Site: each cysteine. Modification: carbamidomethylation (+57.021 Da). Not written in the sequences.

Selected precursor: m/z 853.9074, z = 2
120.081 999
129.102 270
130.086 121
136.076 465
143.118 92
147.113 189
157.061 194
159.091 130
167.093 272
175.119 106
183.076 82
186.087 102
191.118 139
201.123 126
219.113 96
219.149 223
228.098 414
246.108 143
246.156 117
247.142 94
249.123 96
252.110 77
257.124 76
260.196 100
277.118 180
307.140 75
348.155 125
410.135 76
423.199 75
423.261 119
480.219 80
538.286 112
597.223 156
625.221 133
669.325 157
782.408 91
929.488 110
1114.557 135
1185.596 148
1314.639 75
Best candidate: SSAFEAGQFIMDYLK
Confidence: near certain
Error: -1.1 ppm
Intensity explained: 70%
Cleavages seen: 10 of 14
Protein match: Molybdopterin synthase catalytic subunit (moaE, P30749)
Protein positions: 105-119
Ion assignments:
Imm-F	120.081
y1-18	129.102
y1-17	130.086
Imm-Y	136.076
y1	147.113
b2-18	157.061
internal GQ	186.087
internal AF-28	191.118
internal AF	219.113
b3-18	228.098
b3	246.108
internal FE-28	249.123
internal AGQ	257.124
y2	260.196
internal FE	277.118
internal AFE	348.155
internal MDY	410.135
y3	423.261
y4	538.286
y5	669.325
y6	782.408
y9	1114.557
y10	1185.596
y11	1314.639

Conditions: Sample species: Escherichia coli. Protein cleavage by trypsin. Fragmentation: HCD; instrument: Q Exactive.